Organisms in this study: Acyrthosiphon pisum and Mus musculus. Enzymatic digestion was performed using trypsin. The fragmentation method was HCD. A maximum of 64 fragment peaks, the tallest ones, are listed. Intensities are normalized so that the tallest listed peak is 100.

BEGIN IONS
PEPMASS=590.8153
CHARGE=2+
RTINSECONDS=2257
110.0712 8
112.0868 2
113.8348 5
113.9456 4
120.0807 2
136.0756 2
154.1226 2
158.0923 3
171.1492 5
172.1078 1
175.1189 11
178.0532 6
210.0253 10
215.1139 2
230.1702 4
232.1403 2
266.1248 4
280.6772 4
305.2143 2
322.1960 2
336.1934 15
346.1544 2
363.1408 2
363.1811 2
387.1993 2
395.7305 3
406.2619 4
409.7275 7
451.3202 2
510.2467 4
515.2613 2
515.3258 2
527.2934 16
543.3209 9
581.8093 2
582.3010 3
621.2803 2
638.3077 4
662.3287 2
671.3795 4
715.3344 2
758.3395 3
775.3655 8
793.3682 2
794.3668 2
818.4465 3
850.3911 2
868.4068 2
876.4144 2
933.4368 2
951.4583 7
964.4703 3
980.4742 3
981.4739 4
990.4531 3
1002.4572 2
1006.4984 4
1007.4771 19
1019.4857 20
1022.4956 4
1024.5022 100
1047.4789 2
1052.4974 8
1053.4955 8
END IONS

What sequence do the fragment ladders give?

The neutral mass of the precursor (m/z 590.8153, 2+) is 1179.616 Da.

y series, reading in from the C-terminus, initial value water plus a proton (19.018):
y1 175.1189: +156.1011 = R
y2 232.1403: +57.0214 = G
y3 363.1811: +131.0408 = M
y4 510.2467: +147.0656 = F
y5 638.3077: +128.0610 = Q
y6 775.3655: +137.0578 = H
From: last y ion; to: whole peptide (MH+); difference: 405.26 = T with the terminal +304.21

b fragments, read from the N-terminus, starting with one proton (1.007):
b1 406.2619: +405.2546 = T with the terminal +304.21
b2 543.3209: +137.0590 = H
b3 671.3795: +128.0586 = Q
b4 818.4465: +147.0670 = F
From the end of the b ladder to the whole peptide (MH+, less water): 344.17 = residues not identified by this step

The matched sequence, (tmtpro)-THQFMGR, has a theoretical mass of 1179.614 Da.

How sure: confident, 99%
Fragment matches: y1 = 175.12, y2 = 232.14, y3 = 363.18, y4 = 510.25, y5 = 638.31, y6 = 775.37, b1 = 406.26, b2 = 543.32, b3 = 671.38, b4 = 818.45, b4 2+ = 409.73, y1-NH3 = 158.09, y2-NH3 = 215.11, y3-NH3 = 346.15, y5-NH3 = 621.28, y6-NH3 = 758.34, a2 = 515.33, p-H2O 2+ = 581.81, p-NH3 2+ = 582.30, immonium H = 110.07, immonium R-NH3 = 112.09, immonium F = 120.08, cleaved tag = 305.21